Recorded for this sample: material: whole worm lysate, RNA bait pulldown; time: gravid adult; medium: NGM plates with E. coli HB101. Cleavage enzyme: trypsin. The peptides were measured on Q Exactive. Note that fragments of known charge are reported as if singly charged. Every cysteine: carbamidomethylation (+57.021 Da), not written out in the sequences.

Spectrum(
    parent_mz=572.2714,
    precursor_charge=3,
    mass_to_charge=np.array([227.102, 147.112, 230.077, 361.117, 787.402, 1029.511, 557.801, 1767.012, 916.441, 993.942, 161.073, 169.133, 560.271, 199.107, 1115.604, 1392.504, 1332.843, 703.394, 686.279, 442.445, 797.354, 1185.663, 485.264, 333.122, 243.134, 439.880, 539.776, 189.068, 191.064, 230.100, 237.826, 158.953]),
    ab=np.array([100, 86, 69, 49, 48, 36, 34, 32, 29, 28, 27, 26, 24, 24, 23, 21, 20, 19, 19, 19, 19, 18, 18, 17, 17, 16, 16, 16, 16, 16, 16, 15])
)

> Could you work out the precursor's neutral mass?
1713.792 Da [(m/z − 1.00728) × 3].

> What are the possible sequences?
NDMEPVLENLYSYK
Assignment confidence: high

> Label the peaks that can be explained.
147.112 y1 | 199.107 y3^2+ | 227.102 int EP | 230.077 b2 | 243.134 int LE | 333.122 a3 | 361.117 b3 | 560.271 y4 | 686.279 b6 | 787.402 y6 | 916.441 y7 | 1029.511 y8

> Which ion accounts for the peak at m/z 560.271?
m/z: 560.271 | Ion: y4 | Description: the last 4 residues (YSYK), charge 1+